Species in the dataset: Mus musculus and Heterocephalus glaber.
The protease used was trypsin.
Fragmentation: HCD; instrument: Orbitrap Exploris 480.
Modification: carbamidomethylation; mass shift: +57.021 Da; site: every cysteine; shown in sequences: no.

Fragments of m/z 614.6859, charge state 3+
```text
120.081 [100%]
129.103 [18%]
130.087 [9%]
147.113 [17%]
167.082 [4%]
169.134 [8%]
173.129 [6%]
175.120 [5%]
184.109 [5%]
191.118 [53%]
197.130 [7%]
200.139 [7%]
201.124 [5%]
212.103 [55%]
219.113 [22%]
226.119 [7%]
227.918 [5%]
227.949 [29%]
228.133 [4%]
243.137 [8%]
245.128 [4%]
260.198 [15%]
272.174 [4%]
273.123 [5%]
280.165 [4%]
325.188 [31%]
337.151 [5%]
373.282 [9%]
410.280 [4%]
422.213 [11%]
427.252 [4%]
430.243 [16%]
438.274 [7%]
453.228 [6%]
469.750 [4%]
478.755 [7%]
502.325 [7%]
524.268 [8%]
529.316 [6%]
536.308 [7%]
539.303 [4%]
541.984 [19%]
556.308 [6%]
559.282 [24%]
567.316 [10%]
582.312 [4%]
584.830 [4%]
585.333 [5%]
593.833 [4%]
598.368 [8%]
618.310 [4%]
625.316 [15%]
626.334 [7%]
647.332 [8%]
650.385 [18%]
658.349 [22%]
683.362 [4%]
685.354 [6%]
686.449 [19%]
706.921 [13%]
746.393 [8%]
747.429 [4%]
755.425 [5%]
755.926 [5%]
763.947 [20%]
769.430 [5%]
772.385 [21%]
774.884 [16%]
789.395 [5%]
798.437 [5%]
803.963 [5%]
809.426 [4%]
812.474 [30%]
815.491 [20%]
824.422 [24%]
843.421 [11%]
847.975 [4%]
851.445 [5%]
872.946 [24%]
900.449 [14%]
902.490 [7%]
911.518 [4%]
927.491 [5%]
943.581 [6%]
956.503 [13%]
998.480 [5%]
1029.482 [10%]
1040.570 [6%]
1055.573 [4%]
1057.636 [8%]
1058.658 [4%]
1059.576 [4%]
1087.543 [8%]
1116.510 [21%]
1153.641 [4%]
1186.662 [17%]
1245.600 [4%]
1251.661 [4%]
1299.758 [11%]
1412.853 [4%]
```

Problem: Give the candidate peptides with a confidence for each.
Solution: FAPNILENKEALELLK (near certain)

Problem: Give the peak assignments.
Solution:
- F immonium, 120.081
- a2, 191.118
- int PNI, 325.188
- y14^2, 812.474
- b2, 219.113
- y13^2, 763.947
- y7, 815.491
- y6, 686.449
- y14^3, 541.984
- y1-H2O, 129.103
- y11^2, 650.385
- y1, 147.113
- y10, 1186.662
- y2, 260.198
- y12^2, 706.921
- y11, 1299.758
- int PNILE, 567.316
- y1-NH3, 130.087
- y3, 373.282
- y9, 1057.636
- int PNIL, 438.274
- y4, 502.325
- y9^2, 529.316
- y8, 943.581
- y10-NH3^2, 585.333
- y13-NH3^2 isotope, 755.926
- y14-NH3^2, 803.963
- y13-NH3^2, 755.425
- y10^2, 593.833
- y15^2, 847.975
- y10-H2O^2, 584.830
- y12, 1412.853